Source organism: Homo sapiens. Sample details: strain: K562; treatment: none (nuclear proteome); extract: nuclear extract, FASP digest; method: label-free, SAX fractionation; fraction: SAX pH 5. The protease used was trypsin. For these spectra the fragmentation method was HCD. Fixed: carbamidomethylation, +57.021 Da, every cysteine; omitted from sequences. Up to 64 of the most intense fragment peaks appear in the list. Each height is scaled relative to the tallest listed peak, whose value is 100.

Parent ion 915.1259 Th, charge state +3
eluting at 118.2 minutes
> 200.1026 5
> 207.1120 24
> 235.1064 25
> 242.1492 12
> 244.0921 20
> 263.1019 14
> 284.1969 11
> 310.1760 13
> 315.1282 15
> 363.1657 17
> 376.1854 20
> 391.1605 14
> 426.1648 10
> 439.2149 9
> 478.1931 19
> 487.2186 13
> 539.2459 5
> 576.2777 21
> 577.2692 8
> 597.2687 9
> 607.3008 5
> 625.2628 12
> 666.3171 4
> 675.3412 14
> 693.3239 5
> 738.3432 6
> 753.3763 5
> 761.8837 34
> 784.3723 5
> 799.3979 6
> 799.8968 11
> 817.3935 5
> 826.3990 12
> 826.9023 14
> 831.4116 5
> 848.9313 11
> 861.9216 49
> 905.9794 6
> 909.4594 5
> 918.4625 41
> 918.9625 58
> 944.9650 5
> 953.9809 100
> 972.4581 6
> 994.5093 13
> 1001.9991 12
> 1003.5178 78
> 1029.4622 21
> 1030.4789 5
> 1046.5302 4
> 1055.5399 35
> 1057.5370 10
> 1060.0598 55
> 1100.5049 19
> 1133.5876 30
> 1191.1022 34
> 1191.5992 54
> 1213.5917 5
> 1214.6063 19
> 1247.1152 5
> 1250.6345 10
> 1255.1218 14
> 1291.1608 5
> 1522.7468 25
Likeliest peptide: YAQDFLVAIAEPVCRPTHVHEYK
How sure: near certain
Mods: only the fixed ones
Monoisotopic mass: 2742.3588 Da
Share of listed intensity explained: 77%
Backbone bonds with an ion: 14 of 22
Order not fixed by the main ion series: Y1-A2, P12-H18, Y22-K23
What each peak is: 310.1760 = y2 | 439.2149 = y3 | 576.2777 = y4 | 675.3412 = y5 | 1522.7468 = y12 | 761.8837 = y12(2+) | 826.3990 = y13(2+) | 861.9216 = y14(2+) | 918.4625 = y15(2+) | 953.9809 = y16(2+) | 1003.5178 = y17(2+) | 1060.0598 = y18(2+) | 1133.5876 = y19(2+) | 1191.1022 = y20(2+) | 1255.1218 = y21(2+) | 235.1064 = b2 | 363.1657 = b3 | 478.1931 = b4 | 625.2628 = b5 | 738.3432 = b6 | 753.3763 = y12-NH3(2+) | 817.3935 = y13-H2O(2+) | 944.9650 = y16-H2O(2+) | 994.5093 = y17-H2O(2+) | 207.1120 = a2 | 597.2687 = a5 | 909.4594 = p-NH3(3+) | 200.1026 = internal AQ | 244.0921 = internal QD | 263.1019 = internal DF | 284.1969 = internal LVA | 315.1282 = internal AQD | 376.1854 = internal DFL | 391.1605 = internal QDF | 826.9023 = y13(2+) isotope | 918.9625 = y15(2+) isotope | 1191.5992 = y20(2+) isotope